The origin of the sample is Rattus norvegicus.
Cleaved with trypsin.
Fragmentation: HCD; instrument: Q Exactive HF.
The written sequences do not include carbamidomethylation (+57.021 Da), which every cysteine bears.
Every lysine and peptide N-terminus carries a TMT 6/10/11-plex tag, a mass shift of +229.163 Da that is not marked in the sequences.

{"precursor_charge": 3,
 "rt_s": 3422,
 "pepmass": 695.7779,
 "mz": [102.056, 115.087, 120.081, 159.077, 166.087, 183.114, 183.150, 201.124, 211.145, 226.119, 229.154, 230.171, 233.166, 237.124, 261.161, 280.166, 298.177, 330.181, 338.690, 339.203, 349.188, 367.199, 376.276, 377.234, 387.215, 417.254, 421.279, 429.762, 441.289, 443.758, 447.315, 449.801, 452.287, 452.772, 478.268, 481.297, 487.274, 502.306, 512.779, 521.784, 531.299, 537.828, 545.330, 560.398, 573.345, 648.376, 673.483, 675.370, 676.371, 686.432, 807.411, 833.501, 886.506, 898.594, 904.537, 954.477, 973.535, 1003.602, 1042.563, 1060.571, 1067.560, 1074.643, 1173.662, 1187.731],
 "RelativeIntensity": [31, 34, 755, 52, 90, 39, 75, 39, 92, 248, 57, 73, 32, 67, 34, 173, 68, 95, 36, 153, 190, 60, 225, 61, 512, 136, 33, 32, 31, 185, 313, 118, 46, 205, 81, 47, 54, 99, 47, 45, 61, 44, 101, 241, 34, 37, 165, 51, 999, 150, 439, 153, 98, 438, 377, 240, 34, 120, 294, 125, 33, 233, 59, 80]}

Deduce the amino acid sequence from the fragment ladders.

Precursor m/z 695.7779, charge 3+, neutral mass 2084.312 Da.

We read the y series from the C-terminus, starting from water plus a proton (19.018):
y1 376.276: +357.258 = K(+229.16)
y2 447.315: +71.039 = A
y3 560.398: +113.083 = L/I
y4 673.483: +113.085 = L/I
y6 898.594: +225.111 = a gap consistent with P + Q
Step from the last y ion to MH+: 1186.73 = an unresolved gap

The b series is read from the N-terminus and starts from a proton (1.007):
b? 573.345: +572.338 = an unresolved gap
b? 686.432: +113.087 = L/I
b? 833.501: +147.069 = F
b? 904.537: +71.036 = A
b? 1003.602: +99.065 = V
b? 1074.643: +71.041 = A
b? 1187.731: +113.088 = L/I

Putting the steps together: <gap 572.338>LFAVAL<gap 225.111>LLAK. This is not a full sequence. I and L are not distinguished.

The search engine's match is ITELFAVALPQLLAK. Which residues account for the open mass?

572.338: (tmt)-ITE, 572.337 by calculation
225.111: PQ, 225.111 by calculation
Calculated mass 2084.301 Da; observed 2084.312 Da.

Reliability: firm, 99%
Marked peaks: Imm-E (102.056); Imm-F (120.081); whole tag (230.171); internal LPQ (339.203); y1 (376.276); y6-NH3 2+ (441.289); y2 (447.315); y6 2+ (449.801); internal LPQL (452.287); y3 (560.398); b3 (573.345); y4 (673.483); b4 (686.432); b5 (833.501); y6 (898.594); b6 (904.537); b7 (1003.602); b8 (1074.643); b9 (1187.731)